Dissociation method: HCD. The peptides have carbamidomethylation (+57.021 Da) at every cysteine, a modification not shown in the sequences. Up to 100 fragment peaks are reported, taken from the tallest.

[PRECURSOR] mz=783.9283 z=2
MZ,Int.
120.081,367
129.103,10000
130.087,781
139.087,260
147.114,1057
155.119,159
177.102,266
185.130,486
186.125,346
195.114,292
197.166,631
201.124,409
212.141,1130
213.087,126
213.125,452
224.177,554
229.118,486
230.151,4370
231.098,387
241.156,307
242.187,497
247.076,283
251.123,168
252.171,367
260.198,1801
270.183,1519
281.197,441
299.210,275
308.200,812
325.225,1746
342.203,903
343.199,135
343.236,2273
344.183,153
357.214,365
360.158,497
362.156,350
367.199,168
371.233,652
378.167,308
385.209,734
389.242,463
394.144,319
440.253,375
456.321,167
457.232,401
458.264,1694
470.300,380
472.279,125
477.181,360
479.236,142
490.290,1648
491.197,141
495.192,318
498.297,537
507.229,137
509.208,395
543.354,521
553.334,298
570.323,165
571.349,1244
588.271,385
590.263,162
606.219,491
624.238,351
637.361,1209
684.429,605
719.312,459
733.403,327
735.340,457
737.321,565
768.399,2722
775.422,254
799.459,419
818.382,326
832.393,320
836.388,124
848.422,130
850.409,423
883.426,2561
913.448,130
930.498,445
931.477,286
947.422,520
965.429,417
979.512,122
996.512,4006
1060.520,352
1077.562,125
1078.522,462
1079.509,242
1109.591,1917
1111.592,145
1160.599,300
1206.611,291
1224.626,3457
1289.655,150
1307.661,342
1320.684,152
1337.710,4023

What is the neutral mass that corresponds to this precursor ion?
Evaluating 2 × (m/z − 1.00728) gives 1565.842 Da.

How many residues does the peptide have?
It contains 13 residues.

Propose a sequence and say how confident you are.
TKLDILDMFTEIK
Estimated probability: 0.99
Next best: -

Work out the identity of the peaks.
y1 = 147.114; y2 = 260.198; y3 = 389.242; y4 = 490.290; y5 = 637.361; y6 = 768.399; y7 = 883.426; y8 = 996.512; y9 = 1109.591; y10 = 1224.626; y11 = 1337.710; y12 2+ = 733.403; b2 = 230.151; b3 = 343.236; b4 = 458.264; b5 = 571.349; b6 = 684.429; b7 = 799.459; b8 = 930.498; b9 = 1077.562; b11 = 1307.661; y1-H2O = 129.103; y1-NH3 = 130.087; y2-H2O = 242.187; y3-H2O = 371.233; y4-H2O = 472.279; y10-H2O = 1206.611; y11-NH3 = 1320.684; b2-H2O = 212.141; b2-NH3 = 213.125; b3-H2O = 325.225; b4-H2O = 440.253; b5-H2O = 553.334; b10-H2O = 1160.599; b11-H2O = 1289.655; a5 = 543.354; p-NH3 2+ = 775.422; int. LD-CO = 201.124; int. TE-H2O = 213.087; int. LD = 229.118; int. TE = 231.098; int. DM = 247.076; int. LDI = 342.203; int. TEI = 344.183; int. KLD = 357.214; int. LDM = 360.158; int. FTE = 378.167; int. DMF = 394.144; int. DILD = 457.232; int. KLDI = 470.300; int. DMFT = 495.192; int. LDMF = 507.229; int. MFTE = 509.208; imm. F = 120.081